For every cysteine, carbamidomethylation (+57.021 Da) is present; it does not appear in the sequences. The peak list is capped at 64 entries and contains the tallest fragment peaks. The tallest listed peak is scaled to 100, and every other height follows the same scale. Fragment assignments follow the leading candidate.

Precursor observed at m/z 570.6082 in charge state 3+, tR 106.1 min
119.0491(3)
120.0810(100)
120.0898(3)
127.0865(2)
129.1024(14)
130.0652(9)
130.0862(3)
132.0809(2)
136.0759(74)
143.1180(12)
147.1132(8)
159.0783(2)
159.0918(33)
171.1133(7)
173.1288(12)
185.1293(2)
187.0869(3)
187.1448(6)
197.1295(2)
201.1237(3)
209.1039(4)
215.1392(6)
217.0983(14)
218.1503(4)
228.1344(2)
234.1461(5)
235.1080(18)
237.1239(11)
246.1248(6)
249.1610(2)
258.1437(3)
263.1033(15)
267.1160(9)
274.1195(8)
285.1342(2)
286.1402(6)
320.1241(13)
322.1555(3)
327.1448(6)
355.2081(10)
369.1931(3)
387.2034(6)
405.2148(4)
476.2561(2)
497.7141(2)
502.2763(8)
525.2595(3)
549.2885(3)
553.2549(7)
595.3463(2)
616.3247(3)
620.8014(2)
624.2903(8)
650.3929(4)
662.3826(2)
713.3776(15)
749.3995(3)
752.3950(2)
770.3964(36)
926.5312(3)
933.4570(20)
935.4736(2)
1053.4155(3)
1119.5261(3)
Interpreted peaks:
- imm F, 120.0810
- y(1)-H2O, 129.1024
- y(1)-NH3, 130.0862
- imm Y, 136.0759
- int GI-CO, 143.1180
- y(1), 147.1132
- int AS, 159.0783
- imm W, 159.0918
- int GI, 171.1133
- int IA, 185.1293
- y(2)-NH3, 201.1237
- int HA, 209.1039
- y(2), 218.1503
- a(2), 235.1080
- int SW-CO, 246.1248
- b(2), 263.1033
- int SW, 274.1195
- int FH, 285.1342
- int DGI, 286.1402
- b(3), 320.1241
- y(3), 355.2081
- y(4), 502.2763
- y(5), 616.3247
- y(6), 713.3776
- y(7), 770.3964
- y(8), 933.4570
- y(9), 1119.5261
Best match: FDGIASWYGPNFHAK (firm)
Modified residues: none
Chemical formula: C82H108N20O21
Share of listed intensity explained: 73%
Backbone bonds with an ion: 11 of 14
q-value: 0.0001
From protein: Endolytic peptidoglycan transglycosylase RlpA (rlpA, Q9ZJ38)
Residues: 115-129
Organism: Helicobacter pylori

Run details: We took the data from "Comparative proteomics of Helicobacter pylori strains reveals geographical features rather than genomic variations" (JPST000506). The sample: organism: Helicobacter pylori. For digestion, trypsin was used.